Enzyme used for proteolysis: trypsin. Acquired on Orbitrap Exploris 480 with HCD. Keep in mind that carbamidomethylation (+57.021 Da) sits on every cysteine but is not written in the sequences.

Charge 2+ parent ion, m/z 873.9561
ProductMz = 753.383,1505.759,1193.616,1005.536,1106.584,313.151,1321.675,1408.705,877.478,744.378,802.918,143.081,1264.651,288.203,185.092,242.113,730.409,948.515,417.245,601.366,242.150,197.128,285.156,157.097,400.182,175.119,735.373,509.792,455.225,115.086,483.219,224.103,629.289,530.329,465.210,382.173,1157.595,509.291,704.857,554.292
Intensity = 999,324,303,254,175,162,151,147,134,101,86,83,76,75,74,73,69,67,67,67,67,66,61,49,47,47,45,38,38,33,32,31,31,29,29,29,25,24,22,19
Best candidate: AAVPSGASTGAFEAIELR - 65% / AAVPSGASTGAFEALELR - 30%
Mass alone cannot separate the I and L versions.
Neutral mass: 1745.898 Da
Peak identities for the first candidate: 115.086 = a2; 143.081 = b2; 157.097 = internal PS-CO; 175.119 = y1; 185.092 = internal PS; 197.128 = internal VP; 224.103 = internal PSG-H2O; 242.113 = internal PSG; 242.150 = b3; 288.203 = y2; 313.151 = internal PSGA; 400.182 = internal PSGAS; 417.245 = y3; 530.329 = y4; 554.292 = b7; 601.366 = y5; 704.857 = y14^2+; 730.409 = y6; 744.378 = y15-H2O^2+; 753.383 = y15^2+; 802.918 = y16^2+; 877.478 = y7; 948.515 = y8; 1005.536 = y9; 1106.584 = y10; 1193.616 = y11; 1264.651 = y12; 1321.675 = y13; 1408.705 = y14; 1505.759 = y15